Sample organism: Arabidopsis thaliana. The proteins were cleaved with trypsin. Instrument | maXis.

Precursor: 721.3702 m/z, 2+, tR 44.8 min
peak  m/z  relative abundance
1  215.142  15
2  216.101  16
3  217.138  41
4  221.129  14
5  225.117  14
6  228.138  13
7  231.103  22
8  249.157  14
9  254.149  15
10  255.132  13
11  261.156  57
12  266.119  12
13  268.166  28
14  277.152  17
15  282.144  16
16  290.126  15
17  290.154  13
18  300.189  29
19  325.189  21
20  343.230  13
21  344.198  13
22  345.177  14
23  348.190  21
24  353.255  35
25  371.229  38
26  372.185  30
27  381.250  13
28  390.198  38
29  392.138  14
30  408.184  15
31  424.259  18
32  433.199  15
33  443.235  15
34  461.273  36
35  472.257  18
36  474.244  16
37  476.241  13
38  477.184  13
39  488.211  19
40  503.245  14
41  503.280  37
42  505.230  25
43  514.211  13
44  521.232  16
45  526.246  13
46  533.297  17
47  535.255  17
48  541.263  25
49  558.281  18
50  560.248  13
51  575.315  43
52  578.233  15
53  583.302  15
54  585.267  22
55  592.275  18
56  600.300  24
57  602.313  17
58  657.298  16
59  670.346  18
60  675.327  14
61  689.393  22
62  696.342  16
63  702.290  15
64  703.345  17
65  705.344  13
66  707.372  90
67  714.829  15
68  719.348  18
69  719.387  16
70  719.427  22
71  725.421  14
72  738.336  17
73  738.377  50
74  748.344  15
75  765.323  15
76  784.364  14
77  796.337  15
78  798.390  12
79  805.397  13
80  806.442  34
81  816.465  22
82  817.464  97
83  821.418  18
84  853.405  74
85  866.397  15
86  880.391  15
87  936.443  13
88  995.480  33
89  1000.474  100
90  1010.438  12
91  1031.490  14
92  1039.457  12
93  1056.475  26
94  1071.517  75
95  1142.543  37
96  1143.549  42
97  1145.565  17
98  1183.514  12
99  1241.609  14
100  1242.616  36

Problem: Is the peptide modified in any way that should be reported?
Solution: None to report.

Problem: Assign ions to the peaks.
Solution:
- y3+, 348.190
- y4+, 461.273
- y5+, 575.315
- y6+, 738.377
- y7+, 853.405
- y8+, 1000.474
- y9+, 1071.517
- y10+, 1142.543
- y11+, 1241.609
- b3+, 300.189
- b4+, 371.229
- y5-NH3+, 558.281
- b5-H2O+, 424.259
- y10+ iso1, 1143.549

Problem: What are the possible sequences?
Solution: TVVAAFDYNLNSK
Est. probability: 99%

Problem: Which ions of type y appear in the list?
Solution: y3, y4, y5, y6, y7, y8, y9, y10 and y11.